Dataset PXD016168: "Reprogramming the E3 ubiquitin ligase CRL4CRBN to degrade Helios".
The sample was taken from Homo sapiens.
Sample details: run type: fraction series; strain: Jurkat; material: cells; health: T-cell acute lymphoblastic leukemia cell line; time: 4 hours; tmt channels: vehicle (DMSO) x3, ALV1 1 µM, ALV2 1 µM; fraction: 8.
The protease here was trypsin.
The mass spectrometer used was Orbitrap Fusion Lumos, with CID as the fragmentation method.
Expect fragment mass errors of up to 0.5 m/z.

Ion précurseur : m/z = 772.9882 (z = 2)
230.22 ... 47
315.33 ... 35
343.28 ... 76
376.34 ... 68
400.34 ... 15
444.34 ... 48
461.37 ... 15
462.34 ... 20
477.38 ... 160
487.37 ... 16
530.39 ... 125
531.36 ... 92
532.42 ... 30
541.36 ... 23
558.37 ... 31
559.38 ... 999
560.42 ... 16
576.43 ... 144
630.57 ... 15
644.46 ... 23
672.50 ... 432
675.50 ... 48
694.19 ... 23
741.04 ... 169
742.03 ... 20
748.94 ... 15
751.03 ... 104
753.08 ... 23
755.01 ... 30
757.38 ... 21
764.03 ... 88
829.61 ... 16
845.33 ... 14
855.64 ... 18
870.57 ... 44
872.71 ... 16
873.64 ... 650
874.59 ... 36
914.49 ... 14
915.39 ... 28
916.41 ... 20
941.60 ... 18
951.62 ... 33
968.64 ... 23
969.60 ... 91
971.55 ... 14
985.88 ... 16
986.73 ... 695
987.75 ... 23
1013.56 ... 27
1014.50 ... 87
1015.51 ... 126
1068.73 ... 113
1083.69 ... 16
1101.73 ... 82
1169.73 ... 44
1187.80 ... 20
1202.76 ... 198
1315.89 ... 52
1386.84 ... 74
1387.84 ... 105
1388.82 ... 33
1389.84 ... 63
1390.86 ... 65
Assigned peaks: {"b3": 559.38, "y7": 986.73, "y6": 873.64, "b4": 672.50, "y9": 1202.76, "y2": 477.38, "y3": 576.43, "b8": 1068.73, "b7": 969.60, "prec-H2O^2": 764.03, "y8": 1101.73, "b1": 343.28, "y1": 376.34, "b2": 444.34, "y4": 675.50, "b6": 870.57, "b9": 1169.73, "y6 isotope": 874.59, "a1": 315.33, "b7-H2O": 951.62, "y3-H2O": 558.37, "b3-H2O": 541.36, "y7 isotope": 987.75, "a4": 644.46, "y7-H2O": 968.64, "y6-H2O": 855.64, "b3 isotope": 560.42, "y8-H2O": 1083.69}
Peptide call: [+229.1629]-LTDLPTVVTK[+229.1629] [99%]
Chemical formula: C65[13C]8H127N13[15N]2O20 | Calculated monoisotopic mass: 1543.9591 Da | Precursor mass error: +1.8 ppm | Intensity explained: 73% | Bonds covered: 8 of 9 | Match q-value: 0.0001 | Protein's organism: Homo sapiens | Observed mass: 1543.962 Da | Residues the ladder does not order: P5-T6